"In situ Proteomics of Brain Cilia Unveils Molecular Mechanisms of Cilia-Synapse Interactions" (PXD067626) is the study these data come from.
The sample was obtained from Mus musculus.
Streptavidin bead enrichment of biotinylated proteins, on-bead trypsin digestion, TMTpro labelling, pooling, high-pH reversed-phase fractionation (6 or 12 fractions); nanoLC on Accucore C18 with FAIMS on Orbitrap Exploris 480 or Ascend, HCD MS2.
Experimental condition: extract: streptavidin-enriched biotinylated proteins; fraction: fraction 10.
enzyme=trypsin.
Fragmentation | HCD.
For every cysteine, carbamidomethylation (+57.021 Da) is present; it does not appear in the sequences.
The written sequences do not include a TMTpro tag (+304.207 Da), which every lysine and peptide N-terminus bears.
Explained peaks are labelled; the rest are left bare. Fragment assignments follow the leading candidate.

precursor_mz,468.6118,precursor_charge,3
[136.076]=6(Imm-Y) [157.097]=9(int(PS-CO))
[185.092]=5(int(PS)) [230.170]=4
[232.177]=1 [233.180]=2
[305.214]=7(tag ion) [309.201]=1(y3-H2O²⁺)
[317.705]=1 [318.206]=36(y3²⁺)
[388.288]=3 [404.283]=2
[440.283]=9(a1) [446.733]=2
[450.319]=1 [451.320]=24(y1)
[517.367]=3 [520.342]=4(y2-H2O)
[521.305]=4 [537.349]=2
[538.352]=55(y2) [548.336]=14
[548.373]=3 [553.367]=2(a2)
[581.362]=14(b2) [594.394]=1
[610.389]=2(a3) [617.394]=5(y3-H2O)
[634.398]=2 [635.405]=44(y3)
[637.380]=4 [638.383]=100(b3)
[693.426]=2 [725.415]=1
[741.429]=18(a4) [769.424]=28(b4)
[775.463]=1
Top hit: YLGMPSK
Reliability: fairly confident
Modified residues: only the fixed ones
Molecular formula: C52[13C]14H108N10[15N]4O16S
Calculated mass: 1402.8140 Da
Precursor mass error: -0.3 ppm
Explained intensity: 87%
Backbone bonds with an ion: 5 of 6
Taxon: Mus musculus
Measured neutral mass: 1402.814 Da
Residues whose order the peaks leave open: Y1-L2